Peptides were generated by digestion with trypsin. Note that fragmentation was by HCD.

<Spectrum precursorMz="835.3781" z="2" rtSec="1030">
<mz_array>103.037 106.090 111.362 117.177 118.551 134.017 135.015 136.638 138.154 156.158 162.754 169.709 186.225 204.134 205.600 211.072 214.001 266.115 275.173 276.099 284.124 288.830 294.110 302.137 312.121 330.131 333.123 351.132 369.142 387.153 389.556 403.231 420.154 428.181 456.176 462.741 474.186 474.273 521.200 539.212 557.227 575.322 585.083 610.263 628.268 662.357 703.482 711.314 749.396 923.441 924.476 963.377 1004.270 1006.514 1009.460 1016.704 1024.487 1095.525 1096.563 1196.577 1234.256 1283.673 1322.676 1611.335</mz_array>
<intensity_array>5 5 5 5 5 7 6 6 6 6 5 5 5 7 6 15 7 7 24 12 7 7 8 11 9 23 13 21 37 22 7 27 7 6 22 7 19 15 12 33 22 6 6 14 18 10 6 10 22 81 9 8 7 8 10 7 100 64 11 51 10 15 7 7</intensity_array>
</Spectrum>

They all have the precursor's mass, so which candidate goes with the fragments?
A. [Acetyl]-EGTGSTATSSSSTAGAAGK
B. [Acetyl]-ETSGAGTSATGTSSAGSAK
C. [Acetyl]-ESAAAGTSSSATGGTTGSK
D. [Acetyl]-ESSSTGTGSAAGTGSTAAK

Selected: A, [Acetyl]-EGTGSTATSSSSTAGAAGK. Matched fragment ions of the b and y series: 13 for A, 1 for B, 1 for C and 0 for D.

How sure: 99%
Ion assignments: y12+ (1024.487) | y11+ (923.441) | y13+ (1095.525) | y14+ (1196.577) | b4-H2O+ (369.142) | y5+ (403.231) | y3+ (275.173) | b3+ (330.131) | b6-H2O+ (557.227) | b5-H2O+ (456.176) | b4+ (387.153) | b5+ (474.186) | b7-H2O+ (628.268) | y6+ (474.273) | b2-H2O+ (211.072) | a3+ (302.137) | y8+ (662.357) | b3-H2O+ (312.121) | y2+ (204.134) | y7+ (575.322)